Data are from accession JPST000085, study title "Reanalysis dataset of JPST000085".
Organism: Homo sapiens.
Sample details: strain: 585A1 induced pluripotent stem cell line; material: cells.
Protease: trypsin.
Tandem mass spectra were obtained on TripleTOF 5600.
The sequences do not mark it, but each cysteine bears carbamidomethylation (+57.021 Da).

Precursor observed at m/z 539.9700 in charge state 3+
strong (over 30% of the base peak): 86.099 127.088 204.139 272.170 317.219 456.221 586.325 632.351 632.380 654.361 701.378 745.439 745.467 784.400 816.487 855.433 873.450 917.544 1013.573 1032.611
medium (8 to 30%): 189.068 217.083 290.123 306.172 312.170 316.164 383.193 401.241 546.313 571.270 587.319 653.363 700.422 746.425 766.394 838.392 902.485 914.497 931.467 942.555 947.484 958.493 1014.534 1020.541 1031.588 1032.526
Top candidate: AMGTLLNTAISEVIGK
Confidence in the match: 90%
Precursor mass error: +4.6 ppm
Share of listed intensity explained: 46%
From protein: Centromere/kinetochore protein zw10 homolog (ZW10, O43264)
Position in protein: 652-667
Organism: Homo sapiens
Neutral mass: 1616.888 Da
Residues whose order the peaks leave open: A1-L6, S11-V13, I14-K16
Fragment assignments: 745.439 [y7], 632.351 [y6], 816.487 [y8], 86.099 [L/I immonium], 456.221 [b5-18], 317.219 [y3], 701.378 [b7], 873.450 [b9], 917.544 [y9], 855.433 [b9-18], 784.400 [b8-18], 1013.573 [y10-18], 587.319 [b6], 1014.534 [y10-17], 217.083 [internal SE], 189.068 [internal MG], 1031.588 [y10]